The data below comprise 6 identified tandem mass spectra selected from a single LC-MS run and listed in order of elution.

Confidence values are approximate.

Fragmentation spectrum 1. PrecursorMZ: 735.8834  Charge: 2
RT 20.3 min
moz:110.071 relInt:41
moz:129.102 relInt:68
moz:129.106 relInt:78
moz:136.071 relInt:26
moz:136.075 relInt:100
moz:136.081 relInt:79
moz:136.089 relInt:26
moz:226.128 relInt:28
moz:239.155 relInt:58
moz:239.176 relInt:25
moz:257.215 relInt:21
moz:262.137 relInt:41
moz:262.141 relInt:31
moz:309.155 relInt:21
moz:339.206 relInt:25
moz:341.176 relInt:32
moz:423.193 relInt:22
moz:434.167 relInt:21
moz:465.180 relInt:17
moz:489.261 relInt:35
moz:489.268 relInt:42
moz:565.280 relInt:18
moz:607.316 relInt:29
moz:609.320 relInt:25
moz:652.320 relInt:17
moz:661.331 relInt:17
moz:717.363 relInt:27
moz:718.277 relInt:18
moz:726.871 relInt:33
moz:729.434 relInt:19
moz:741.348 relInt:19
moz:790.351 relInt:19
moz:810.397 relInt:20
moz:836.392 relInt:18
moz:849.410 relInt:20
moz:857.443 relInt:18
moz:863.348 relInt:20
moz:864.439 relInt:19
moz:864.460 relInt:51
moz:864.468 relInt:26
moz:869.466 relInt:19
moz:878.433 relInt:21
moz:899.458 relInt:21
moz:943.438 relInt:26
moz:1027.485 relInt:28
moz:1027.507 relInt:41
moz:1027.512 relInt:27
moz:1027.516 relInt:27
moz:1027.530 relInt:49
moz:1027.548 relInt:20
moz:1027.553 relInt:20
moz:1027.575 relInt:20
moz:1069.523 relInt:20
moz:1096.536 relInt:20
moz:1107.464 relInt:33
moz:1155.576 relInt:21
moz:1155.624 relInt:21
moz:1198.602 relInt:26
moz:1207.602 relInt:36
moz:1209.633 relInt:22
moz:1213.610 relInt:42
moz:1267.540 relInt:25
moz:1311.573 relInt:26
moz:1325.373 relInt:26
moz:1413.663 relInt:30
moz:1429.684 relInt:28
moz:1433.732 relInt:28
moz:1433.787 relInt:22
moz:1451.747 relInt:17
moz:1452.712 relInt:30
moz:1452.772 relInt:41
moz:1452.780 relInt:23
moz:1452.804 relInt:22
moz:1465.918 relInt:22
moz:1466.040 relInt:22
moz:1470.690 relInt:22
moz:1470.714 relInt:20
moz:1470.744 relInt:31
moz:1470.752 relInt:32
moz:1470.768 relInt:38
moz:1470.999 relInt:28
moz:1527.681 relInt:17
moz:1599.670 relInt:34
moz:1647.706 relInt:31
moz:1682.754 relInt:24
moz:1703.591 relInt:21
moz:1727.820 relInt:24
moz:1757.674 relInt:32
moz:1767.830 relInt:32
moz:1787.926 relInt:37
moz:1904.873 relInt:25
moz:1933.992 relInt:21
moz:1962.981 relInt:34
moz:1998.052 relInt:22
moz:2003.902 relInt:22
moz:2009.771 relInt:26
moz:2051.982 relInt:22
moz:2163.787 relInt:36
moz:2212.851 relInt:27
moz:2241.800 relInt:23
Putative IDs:
  ESVKYFLDNLDK [0.90]
Calculated monoisotopic mass: 1469.7402 Da; Error: +8.2 ppm; Bond coverage: 7 of 11; Residues the ladder does not order: E1-V3, L7-D8, D11-K12
Marked peaks:
- y2, 262.141
- y4, 489.268
- y6, 717.363
- y7, 864.439
- y8, 1027.512
- y9, 1155.624
- b5, 607.316
- b9, 1096.536
- b10, 1209.633
- y1-H2O, 129.102
- parent-H2O²⁺, 726.871
- parent, 1470.752
- Imm-Y, 136.075

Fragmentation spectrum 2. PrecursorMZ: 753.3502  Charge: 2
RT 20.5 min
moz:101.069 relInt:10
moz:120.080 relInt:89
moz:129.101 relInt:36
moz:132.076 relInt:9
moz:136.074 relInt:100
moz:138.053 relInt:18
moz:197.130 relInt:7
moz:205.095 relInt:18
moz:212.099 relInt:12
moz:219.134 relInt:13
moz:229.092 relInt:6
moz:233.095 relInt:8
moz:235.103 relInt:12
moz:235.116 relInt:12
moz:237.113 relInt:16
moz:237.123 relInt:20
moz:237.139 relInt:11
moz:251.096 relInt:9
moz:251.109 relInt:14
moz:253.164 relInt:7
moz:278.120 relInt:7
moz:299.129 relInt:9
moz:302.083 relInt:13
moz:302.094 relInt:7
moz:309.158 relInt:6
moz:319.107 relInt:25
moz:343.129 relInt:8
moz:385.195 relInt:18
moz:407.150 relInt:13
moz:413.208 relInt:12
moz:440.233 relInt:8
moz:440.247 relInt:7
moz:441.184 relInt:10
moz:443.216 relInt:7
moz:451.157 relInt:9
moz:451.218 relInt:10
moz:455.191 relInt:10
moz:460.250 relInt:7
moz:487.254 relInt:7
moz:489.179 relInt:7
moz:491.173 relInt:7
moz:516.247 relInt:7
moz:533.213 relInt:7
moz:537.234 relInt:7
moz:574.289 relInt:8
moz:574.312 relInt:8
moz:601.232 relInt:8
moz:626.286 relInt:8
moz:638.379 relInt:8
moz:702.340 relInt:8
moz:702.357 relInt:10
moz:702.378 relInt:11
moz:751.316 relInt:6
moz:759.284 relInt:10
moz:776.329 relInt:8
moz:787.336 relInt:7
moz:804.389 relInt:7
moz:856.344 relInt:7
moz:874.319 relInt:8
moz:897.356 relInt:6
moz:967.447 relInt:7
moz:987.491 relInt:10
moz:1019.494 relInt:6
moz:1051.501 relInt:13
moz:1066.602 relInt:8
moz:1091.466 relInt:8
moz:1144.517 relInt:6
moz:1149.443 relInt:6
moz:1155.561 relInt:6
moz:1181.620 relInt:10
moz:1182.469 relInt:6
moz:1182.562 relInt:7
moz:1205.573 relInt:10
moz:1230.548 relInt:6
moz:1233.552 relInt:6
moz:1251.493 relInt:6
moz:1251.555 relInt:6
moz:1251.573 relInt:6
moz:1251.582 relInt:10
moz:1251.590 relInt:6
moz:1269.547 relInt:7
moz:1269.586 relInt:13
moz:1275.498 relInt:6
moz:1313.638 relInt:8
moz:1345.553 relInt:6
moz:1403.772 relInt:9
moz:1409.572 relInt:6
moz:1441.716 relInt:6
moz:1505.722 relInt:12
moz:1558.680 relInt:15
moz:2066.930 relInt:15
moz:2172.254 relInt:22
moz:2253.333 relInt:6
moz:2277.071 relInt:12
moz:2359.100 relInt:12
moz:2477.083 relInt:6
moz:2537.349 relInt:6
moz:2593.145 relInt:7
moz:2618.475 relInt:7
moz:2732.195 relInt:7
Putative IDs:
  KM(+15.99)ALNQFSDMSFA [0.99]
Calculated monoisotopic mass: 1504.6690 Da; Error: +11.2 ppm; Bond coverage: 7 of 12; Residues the ladder does not order: K1-M2, A3-L4, F7-D9, F12-A13
Marked peaks:
- y2, 237.123
- y4, 455.191
- y11, 1230.548
- b4, 460.250
- b5, 574.312
- b6, 702.357
- b9, 1051.501
- b10, 1182.562
- b11, 1269.547
- b4-NH3, 443.216
- b9-CH4SO, 987.491
- b11-CH4SO, 1205.573
- b11-H2O, 1251.555
- b11-H2O²⁺, 626.286
- Imm-Q, 101.069
- Imm-F, 120.080

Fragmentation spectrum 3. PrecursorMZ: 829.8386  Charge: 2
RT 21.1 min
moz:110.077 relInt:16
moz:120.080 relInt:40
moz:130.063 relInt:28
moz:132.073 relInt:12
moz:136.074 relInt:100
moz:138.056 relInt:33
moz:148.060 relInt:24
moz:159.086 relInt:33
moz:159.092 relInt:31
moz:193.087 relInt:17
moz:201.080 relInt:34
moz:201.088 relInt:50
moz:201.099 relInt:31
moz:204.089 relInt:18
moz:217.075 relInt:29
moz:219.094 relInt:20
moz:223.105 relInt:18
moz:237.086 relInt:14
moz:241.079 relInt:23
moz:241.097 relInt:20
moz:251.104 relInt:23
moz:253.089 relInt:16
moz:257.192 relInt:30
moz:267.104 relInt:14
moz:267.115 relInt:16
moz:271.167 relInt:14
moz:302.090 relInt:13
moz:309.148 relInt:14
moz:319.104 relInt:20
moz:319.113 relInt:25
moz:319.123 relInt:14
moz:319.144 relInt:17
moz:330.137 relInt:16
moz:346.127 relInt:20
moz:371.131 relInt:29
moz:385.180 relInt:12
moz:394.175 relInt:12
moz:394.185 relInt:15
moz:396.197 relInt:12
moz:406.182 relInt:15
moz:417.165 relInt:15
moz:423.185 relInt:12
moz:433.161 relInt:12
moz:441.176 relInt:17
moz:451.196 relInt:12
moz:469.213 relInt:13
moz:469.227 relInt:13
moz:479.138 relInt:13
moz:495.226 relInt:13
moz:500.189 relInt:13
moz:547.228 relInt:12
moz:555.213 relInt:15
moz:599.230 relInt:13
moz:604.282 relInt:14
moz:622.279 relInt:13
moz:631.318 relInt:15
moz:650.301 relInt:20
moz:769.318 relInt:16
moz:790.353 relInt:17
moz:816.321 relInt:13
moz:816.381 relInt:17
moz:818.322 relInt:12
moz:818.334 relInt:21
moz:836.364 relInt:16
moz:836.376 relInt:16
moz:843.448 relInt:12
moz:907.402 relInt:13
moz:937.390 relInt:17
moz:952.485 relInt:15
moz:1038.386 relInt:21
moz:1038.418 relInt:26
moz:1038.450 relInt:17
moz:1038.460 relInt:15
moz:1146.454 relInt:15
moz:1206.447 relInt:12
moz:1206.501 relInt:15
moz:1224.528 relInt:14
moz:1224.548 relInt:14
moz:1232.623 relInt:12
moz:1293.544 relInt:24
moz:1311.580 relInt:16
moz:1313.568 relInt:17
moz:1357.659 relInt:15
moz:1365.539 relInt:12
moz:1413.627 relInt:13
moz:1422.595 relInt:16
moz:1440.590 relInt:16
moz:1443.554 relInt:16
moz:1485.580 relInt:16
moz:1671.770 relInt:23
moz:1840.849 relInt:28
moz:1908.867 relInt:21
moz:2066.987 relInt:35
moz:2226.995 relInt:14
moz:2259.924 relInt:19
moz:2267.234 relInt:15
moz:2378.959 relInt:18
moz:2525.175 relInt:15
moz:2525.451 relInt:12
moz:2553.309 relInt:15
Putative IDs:
  EDGKGYWSDWSEEA [0.99]
Calculated monoisotopic mass: 1657.6532 Da; Error: +5.7 ppm; Bond coverage: 7 of 13; Residues the ladder does not order: E1-G3, K4-Y6, S8-D9, E13-A14
Marked peaks:
- y2, 219.094
- b3, 302.090
- b6, 650.301
- b7, 836.364
- b9, 1038.418
- b10, 1224.528
- b11, 1311.580
- b12, 1440.590
- y2-H2O, 201.088
- y3-H2O, 330.137
- y4-H2O, 417.165
- b5-H2O, 469.213
- b7-H2O, 818.334
- b10-H2O, 1206.501
- b11-H2O, 1293.544
- b12-H2O, 1422.595
- a2, 217.075
- internal SEE, 346.127
- Imm-Y, 136.074
- Imm-W, 159.092

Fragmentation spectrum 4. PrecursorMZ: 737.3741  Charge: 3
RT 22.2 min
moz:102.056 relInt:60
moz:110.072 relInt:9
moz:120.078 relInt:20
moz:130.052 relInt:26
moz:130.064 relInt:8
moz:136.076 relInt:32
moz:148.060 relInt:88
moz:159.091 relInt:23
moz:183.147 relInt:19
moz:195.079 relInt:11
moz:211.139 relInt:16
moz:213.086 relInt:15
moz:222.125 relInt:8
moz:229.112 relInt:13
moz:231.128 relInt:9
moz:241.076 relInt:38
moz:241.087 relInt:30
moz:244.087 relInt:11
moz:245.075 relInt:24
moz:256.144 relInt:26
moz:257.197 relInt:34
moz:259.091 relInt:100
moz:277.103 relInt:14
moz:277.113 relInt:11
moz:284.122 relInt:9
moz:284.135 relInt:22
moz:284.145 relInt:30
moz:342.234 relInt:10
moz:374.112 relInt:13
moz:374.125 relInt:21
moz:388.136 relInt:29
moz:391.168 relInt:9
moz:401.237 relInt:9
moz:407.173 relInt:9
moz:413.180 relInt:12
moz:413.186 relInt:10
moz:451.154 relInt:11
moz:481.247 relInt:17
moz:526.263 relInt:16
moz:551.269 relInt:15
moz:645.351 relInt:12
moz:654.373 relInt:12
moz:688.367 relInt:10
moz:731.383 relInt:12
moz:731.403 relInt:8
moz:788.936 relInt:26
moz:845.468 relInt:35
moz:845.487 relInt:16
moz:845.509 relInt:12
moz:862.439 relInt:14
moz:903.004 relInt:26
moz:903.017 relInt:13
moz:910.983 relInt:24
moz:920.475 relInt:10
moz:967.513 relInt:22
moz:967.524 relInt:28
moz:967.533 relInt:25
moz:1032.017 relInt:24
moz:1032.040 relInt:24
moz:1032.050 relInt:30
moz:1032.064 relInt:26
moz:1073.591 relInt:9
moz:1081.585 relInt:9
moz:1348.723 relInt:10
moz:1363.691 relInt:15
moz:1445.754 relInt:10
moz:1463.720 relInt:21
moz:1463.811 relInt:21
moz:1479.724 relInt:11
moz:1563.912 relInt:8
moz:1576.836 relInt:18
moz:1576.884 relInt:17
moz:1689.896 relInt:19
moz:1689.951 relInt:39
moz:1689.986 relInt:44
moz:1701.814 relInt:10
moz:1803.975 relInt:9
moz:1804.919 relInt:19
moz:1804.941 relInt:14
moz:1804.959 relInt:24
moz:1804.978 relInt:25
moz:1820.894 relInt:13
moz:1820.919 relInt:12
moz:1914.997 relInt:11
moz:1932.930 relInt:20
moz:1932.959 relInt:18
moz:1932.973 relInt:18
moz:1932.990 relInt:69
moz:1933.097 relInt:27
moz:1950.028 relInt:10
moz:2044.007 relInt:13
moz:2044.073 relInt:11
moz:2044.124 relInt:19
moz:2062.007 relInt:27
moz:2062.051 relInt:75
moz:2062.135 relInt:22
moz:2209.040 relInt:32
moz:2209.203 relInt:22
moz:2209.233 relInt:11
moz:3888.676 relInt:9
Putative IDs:
  LPWEKKKYFQDLLDEEE [0.99]
Calculated monoisotopic mass: 2209.0943 Da; Error: +2.8 ppm; Bond coverage: 11 of 16; Residues the ladder does not order: L1-P2, W3-E4, K6-Y8, F9-Q10
Marked peaks:
- y1, 148.060
- y2, 277.103
- b2, 211.139
- b4, 526.263
- b5, 654.373
- b8, 1073.591
- b10, 1348.723
- b11, 1463.811
- b12, 1576.836
- b12²⁺, 788.936
- b13, 1689.951
- b13²⁺, 845.468
- b14, 1804.959
- b14²⁺, 903.004
- b15²⁺, 967.513
- b16²⁺, 1032.017
- y1-H2O, 130.052
- y2-H2O, 259.091
- y3-H2O, 388.136
- b11-H2O, 1445.754
- a2, 183.147
- parent-H2O³⁺, 731.383
- internal DEE, 374.112
- internal PWE, 413.180
- Imm-E, 102.056
- Imm-F, 120.078
- Imm-Y, 136.076
- Imm-W, 159.091

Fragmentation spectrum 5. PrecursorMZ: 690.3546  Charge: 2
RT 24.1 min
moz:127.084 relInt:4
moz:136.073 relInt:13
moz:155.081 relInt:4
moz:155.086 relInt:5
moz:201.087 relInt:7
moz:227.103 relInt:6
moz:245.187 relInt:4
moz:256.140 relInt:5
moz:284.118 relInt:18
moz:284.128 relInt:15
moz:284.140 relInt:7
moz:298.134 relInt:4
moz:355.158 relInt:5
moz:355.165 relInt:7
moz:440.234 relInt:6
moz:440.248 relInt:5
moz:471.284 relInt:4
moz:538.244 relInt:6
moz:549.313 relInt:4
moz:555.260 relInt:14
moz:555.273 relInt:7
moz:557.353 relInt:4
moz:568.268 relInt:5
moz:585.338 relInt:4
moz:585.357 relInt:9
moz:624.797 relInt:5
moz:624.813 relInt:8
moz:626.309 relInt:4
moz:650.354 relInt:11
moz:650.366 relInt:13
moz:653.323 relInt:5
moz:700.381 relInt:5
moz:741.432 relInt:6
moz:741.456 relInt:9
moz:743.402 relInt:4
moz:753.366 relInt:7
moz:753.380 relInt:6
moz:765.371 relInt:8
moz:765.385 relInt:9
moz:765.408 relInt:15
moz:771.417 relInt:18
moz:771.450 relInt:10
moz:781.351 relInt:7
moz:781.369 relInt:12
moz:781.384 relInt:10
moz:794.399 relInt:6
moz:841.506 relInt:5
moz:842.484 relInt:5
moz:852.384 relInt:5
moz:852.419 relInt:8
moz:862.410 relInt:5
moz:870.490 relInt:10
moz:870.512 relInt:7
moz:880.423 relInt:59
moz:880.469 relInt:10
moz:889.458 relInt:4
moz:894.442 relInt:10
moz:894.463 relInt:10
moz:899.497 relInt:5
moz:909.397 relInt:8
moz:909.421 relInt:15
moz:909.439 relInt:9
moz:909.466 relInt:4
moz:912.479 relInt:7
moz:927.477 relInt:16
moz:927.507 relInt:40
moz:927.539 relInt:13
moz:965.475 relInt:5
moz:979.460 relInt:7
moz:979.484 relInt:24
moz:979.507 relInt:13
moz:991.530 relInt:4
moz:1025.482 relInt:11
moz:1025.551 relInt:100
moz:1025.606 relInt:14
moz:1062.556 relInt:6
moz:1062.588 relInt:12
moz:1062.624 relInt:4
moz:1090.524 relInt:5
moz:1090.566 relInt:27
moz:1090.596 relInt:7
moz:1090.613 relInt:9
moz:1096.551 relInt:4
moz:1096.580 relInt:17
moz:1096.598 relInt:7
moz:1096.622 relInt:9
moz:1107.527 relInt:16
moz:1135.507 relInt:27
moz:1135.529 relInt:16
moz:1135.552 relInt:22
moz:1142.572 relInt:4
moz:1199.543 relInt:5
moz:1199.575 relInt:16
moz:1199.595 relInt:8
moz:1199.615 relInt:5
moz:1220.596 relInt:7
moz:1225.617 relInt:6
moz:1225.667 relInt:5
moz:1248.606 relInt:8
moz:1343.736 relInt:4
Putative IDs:
  GPEAPWRDPELL [0.99]
Calculated monoisotopic mass: 1378.6881 Da; Error: +4.7 ppm; Bond coverage: 7 of 11; Residues the ladder does not order: G1-P2, P5-R7, P9-E10
Marked peaks:
- y2, 245.187
- y4, 471.284
- y8, 1025.551
- y9, 1096.580
- y10, 1225.617
- b2, 155.081
- b3, 284.128
- b4, 355.158
- b7, 794.399
- b8, 909.421
- b10, 1135.507
- b10²⁺, 568.268
- b11, 1248.606
- b11²⁺, 624.797
- y11-NH3²⁺, 653.323
- a2, 127.084
- a10, 1107.527
- a11, 1220.596
- internal PWR, 440.248
- internal PWRD, 555.273
- internal PWRDPE, 781.369

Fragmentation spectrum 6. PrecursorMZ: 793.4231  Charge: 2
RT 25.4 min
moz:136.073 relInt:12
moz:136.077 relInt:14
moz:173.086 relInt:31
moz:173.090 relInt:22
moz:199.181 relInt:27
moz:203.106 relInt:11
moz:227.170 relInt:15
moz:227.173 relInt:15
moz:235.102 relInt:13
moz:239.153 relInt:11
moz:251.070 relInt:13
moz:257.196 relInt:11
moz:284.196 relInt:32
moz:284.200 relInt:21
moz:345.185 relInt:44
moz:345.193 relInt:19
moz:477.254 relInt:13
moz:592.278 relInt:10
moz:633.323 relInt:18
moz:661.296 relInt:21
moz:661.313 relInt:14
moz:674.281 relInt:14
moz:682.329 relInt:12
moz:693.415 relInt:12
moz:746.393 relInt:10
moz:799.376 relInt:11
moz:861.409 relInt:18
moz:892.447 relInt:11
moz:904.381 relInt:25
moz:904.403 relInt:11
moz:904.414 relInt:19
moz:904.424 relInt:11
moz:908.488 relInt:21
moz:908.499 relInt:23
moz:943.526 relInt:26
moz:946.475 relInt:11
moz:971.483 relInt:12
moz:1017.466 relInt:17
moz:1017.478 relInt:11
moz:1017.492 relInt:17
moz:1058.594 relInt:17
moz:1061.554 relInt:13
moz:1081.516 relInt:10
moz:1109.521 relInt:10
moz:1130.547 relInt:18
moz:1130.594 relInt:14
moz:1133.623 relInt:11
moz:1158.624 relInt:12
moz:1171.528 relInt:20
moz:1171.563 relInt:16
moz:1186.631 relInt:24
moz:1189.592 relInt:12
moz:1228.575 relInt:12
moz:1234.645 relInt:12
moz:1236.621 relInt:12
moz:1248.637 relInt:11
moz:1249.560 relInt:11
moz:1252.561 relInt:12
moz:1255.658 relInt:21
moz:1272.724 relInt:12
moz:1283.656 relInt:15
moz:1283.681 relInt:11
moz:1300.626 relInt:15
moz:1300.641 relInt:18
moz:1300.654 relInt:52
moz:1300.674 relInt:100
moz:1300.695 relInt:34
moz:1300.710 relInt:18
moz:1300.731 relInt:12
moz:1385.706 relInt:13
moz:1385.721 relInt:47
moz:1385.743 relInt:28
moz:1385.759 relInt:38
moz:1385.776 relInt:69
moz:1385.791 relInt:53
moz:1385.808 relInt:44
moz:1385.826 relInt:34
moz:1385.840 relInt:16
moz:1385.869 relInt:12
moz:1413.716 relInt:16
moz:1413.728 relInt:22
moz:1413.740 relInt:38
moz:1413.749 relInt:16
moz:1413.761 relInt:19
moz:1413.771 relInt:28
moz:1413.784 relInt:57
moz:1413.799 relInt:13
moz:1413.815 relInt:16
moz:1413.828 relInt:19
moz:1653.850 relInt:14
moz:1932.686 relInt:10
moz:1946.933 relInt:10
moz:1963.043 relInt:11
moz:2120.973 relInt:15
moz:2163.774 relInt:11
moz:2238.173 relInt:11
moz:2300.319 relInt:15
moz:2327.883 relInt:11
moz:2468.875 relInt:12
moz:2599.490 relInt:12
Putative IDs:
  GILLQDFRDQNIPG [0.99]
Calculated monoisotopic mass: 1584.8260 Da; Error: +3.6 ppm; Bond coverage: 9 of 13; Residues the ladder does not order: G1-L3, Q5-D6, P13-G14
Marked peaks:
- y2, 173.090
- y7, 799.376
- y8, 946.475
- y10, 1189.592
- b3, 284.196
- b8, 943.526
- b9, 1058.594
- b10, 1186.631
- b11, 1300.674
- b12, 1413.749
- y10-H2O, 1171.563
- b11-NH3, 1283.656
- a10, 1158.624
- a12, 1385.759

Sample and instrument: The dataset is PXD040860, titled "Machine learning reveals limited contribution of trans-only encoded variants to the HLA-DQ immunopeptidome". Species: Homo sapiens. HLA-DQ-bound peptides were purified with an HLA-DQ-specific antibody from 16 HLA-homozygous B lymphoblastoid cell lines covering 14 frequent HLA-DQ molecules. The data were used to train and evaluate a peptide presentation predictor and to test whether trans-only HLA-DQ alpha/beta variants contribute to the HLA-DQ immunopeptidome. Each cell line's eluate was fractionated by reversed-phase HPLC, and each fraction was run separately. Conditions of this sample: run type: fraction series; strain: IHW09004; material: HLA-homozygous B lymphoblastoid cells; medium: RPMI with 15% fetal bovine serum and sodium pyruvate; extract: HLA-DQ-bound peptides (SPVL3 antibody affinity eluate); fraction: RP-HPLC fraction 23. Take into account that no protease digestion was applied to these peptides. MS used: TripleTOF 5600.